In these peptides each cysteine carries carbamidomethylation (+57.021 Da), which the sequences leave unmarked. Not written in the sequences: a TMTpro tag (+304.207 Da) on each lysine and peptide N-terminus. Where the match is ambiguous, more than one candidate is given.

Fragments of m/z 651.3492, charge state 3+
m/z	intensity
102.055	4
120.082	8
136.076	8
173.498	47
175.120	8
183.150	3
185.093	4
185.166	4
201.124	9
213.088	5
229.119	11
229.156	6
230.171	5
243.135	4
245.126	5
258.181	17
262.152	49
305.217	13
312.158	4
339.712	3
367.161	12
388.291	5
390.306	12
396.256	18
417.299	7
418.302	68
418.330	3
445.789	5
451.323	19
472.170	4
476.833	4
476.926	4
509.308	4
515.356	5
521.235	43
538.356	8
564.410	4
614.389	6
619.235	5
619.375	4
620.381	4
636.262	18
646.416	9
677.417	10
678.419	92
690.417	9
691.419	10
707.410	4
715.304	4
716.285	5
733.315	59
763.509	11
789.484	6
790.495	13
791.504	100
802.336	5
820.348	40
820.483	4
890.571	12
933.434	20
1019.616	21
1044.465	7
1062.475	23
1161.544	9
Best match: LPYLVELSPDGSDSR
Certainty: 99%
Formula: C80[13C]7H139N19[15N]2O29 | Matched intensity: 73% | Bonds covered: 12 of 14 | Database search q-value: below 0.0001
What each peak is:
102.06  imm. E
136.08  imm. Y
175.12  y1
185.09  int SP
201.12  int LS
213.09  int PD
229.12  int VE
243.14  int EL
245.13  y2-NH3
262.15  y2
305.22  tag ion
367.16  y7++
390.31  a1
418.30  b1
472.17  int PDGSD
515.36  b2
521.24  y5
619.24  y6-NH3
636.26  y6
678.42  b3
715.30  y7-H2O
716.29  y7-NH3
733.32  y7
763.51  a4
791.50  b4
802.34  y8-H2O
820.35  y8
890.57  b5
933.43  y9
1019.62  b6
1044.47  y10-H2O
1062.48  y10
1161.54  y11

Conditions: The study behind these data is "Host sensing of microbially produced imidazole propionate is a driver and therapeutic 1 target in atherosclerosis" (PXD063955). Biological source: Mus musculus. The study tests whether the microbial metabolite imidazole propionate (ImP) drives atherosclerosis through the imidazoline-1 receptor in myeloid cells. Mouse bone marrow-derived macrophages and embryonic fibroblasts were treated in vitro with or without ImP (10 µM), with or without the receptor antagonist AGN192403, for 3 h, then analysed by proteomics and phosphoproteomics. Digestion was done with trypsin. How were the spectra acquired? On Orbitrap Fusion, using HCD.